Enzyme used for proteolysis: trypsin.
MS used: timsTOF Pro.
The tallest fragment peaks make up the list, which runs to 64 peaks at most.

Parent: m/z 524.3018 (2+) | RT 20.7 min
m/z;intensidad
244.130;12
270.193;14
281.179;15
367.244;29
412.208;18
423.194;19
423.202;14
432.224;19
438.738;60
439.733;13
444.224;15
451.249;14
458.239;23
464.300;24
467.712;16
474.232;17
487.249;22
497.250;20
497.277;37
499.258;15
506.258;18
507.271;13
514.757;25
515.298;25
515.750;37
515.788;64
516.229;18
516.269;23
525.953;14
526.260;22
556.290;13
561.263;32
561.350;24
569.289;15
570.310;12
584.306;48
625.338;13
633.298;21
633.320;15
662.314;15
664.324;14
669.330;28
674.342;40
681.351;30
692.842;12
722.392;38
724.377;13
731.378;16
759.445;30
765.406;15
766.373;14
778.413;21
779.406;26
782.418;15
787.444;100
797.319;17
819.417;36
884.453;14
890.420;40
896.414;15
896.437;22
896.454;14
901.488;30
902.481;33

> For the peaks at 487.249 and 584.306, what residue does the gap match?
The match is proline (P): gap 97.057, residue mass 97.053.

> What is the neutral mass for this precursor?
Taking the proton mass 1.00728 off the m/z and then multiplying by 2 gives 1046.589 Da.

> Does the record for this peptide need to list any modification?
No.

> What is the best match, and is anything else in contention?
RLPPPPENK
Chance of being right: 99%
Also possible: n/a

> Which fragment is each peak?
y4 487.249 | y4^2 244.130 | y5 584.306 | y6 681.351 | y7 778.413 | b2 270.193 | b3 367.244 | b4 464.300 | b5 561.350 | b5^2 281.179 | b7 787.444 | b8 901.488 | b8^2 451.249 | y6-NH3 664.324 | b8-NH3 884.453 | precursor-H2O^2 515.298 | precursor-NH3^2 515.788

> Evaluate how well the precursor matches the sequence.
The calculated m/z is 524.3009, so the error is +1.7 ppm.

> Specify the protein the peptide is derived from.
Biopolymer transporter ExbD (FSA04_08125, A0A5C6LBT9), residues 42 to 50 (other genes whose proteins hold it: 1).

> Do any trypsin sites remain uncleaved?
Number missed: 1, directly after R1.